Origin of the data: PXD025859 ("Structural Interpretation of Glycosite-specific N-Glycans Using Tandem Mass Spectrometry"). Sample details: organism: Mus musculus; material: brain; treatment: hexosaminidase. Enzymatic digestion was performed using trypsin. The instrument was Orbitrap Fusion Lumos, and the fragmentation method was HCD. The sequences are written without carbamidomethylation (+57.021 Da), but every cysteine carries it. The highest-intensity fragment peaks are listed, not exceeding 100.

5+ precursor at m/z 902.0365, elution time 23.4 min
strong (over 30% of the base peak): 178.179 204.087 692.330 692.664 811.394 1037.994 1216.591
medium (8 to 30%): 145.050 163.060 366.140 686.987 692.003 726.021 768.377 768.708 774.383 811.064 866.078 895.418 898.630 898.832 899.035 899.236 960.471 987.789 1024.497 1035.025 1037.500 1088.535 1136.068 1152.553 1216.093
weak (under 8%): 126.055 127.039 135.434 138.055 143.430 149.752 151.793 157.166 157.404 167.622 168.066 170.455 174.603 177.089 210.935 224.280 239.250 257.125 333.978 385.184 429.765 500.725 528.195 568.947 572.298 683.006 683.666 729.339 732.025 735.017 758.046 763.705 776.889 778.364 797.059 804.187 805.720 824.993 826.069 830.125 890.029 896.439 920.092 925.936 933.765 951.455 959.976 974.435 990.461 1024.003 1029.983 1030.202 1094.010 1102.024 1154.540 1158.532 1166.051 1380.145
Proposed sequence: not identified